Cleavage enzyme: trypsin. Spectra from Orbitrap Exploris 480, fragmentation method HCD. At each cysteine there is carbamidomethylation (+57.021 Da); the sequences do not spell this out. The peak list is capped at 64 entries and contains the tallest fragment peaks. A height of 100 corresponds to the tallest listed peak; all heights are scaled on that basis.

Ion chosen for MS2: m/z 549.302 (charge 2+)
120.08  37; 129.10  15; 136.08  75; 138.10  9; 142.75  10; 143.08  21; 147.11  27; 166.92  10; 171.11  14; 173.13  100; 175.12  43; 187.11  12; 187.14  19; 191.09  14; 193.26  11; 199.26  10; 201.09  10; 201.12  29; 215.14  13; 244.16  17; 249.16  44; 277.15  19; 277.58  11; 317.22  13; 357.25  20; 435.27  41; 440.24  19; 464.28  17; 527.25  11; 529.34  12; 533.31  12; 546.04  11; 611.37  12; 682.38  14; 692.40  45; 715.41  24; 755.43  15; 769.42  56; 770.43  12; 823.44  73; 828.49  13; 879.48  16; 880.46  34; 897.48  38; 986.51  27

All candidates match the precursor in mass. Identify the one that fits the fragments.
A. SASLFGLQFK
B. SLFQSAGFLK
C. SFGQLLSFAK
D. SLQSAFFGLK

Best fit: D

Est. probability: 99%
Peak identities: 120.08 -> immonium F | 129.10 -> y1-H2O | 147.11 -> y1 | 173.13 -> a2 | 201.12 -> b2 | 317.22 -> y3 | 440.24 -> y8-H2O++ | 464.28 -> y4 | 611.37 -> y5 | 682.38 -> y6 | 769.42 -> y7 | 879.48 -> y8-H2O | 880.46 -> y8-NH3 | 897.48 -> y8